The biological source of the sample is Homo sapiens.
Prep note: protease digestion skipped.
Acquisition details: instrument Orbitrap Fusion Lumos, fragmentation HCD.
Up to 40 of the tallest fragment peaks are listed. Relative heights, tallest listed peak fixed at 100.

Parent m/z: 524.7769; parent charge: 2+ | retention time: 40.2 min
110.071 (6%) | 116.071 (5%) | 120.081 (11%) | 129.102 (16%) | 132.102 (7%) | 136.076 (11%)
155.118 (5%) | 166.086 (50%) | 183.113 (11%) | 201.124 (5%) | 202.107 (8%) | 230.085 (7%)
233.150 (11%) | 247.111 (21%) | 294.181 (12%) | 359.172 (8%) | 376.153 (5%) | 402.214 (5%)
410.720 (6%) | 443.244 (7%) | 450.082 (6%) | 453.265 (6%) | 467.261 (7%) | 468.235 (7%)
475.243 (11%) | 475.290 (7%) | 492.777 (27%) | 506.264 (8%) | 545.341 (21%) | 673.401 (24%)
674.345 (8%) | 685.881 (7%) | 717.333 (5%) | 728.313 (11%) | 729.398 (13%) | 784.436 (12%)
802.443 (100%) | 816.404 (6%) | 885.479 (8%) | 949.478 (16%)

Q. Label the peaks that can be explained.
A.
m/z 132.10: y1
m/z 183.11: b2-CH4SO
m/z 201.12: int(VT)
m/z 233.15: y2
m/z 247.11: b2
m/z 359.17: b6++
m/z 376.15: b3
m/z 443.24: y8-CH4SO++
m/z 475.24: y8++
m/z 492.78: precursor-CH4SO++
m/z 545.34: y5
m/z 673.40: y6
m/z 717.33: b6
m/z 784.44: y7-H2O
m/z 802.44: y7
m/z 816.40: b7
m/z 885.48: y8-CH4SO
m/z 949.48: y8

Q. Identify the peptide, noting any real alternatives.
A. VM[+15.9949]EQGRVTI (0.99)